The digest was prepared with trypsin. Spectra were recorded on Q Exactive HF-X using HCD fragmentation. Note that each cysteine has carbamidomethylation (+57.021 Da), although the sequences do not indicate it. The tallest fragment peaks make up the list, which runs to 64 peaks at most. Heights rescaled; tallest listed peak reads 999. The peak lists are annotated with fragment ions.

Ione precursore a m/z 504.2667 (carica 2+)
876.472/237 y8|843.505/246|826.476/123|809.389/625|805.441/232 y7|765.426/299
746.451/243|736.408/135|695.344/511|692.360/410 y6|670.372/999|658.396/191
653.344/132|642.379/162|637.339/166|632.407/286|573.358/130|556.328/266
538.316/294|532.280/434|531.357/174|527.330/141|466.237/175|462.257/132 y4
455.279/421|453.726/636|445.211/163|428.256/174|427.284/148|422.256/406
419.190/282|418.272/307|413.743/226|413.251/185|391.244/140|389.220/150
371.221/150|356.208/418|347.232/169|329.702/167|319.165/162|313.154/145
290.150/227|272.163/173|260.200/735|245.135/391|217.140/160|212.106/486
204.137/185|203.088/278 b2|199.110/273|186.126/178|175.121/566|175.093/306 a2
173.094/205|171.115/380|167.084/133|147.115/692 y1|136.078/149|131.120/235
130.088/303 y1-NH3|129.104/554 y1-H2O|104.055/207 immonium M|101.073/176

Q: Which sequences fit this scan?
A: MAITESEVK
Confidence in the match: confident
Could also be: none
Probable second peptide in the scan: RQAVTNPNTIASIK [z=3] - 260.20 y2 | 347.23 y3 | 356.21 b3 | 418.27 y4 | 455.28 b4 | 531.36 y5 | 556.33 b5 | 632.41 y6 | 670.37 b6 | 746.45 y7 | 843.51 y8